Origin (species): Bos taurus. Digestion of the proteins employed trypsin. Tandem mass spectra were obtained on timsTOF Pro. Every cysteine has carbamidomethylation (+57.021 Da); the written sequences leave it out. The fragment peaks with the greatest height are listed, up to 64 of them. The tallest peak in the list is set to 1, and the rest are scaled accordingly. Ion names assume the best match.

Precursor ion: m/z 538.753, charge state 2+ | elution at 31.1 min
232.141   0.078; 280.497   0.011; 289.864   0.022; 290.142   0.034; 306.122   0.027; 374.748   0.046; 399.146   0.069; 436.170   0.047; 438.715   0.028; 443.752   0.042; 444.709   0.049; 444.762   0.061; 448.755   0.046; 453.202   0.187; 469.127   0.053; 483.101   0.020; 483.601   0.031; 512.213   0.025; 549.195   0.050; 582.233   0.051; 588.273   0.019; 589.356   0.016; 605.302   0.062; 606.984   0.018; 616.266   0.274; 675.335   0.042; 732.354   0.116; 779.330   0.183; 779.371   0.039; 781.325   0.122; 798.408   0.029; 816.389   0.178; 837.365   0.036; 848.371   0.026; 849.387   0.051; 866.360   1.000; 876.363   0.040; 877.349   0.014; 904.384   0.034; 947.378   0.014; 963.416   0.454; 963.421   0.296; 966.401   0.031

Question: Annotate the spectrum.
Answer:
mz,ion
290.14,y2
453.20,y3
616.27,y4
779.33,y5
866.36,y6
963.42,y7

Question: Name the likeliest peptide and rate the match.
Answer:
  IPSYYYDR - very strong, 99%

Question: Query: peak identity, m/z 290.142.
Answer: m/z 290.142 is due to y2, that is, the last 2 residues (DR), charge 1+.

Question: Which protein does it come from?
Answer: Tissue factor pathway inhibitor 2 (TFPI2, Q7YRQ8), residues 49 to 56.

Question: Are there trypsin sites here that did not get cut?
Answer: Zero.

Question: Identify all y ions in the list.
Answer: y2, y3, y4, y5, y6 and y7.